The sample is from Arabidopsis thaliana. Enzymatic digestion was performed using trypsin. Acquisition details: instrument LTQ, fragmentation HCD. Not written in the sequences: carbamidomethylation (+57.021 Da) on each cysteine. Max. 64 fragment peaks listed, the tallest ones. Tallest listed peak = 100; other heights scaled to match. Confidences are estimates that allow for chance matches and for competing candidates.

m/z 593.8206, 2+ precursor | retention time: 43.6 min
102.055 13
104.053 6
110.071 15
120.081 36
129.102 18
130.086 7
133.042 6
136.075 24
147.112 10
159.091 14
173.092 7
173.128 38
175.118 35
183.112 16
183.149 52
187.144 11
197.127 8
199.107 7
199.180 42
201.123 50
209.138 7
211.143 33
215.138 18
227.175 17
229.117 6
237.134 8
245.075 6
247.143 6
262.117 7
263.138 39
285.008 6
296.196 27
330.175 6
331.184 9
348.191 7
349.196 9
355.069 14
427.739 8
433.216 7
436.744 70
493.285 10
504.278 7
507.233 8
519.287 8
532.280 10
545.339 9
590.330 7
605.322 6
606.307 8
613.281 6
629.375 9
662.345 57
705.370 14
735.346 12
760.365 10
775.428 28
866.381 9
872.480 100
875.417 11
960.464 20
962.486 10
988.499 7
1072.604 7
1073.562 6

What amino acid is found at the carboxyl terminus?
Lysine, symbol K.

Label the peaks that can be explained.
147.112 y1; 613.281 y5; 960.464 y8; 227.175 b2; 129.102 y1-H2O; 130.086 y1-NH3; 296.196 b3-H2O; 199.180 a2; 102.055 immonium E; 120.081 immonium F; 136.075 immonium Y

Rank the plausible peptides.
* ILSLFSESYK: 0.99
Another precursor seems to contribute: LSLPLGTTLDR (2+), giving 175.118 y1; 201.123 b2; 504.278 y4; 605.322 y5; 662.345 y6; 775.428 y7; 872.480 y8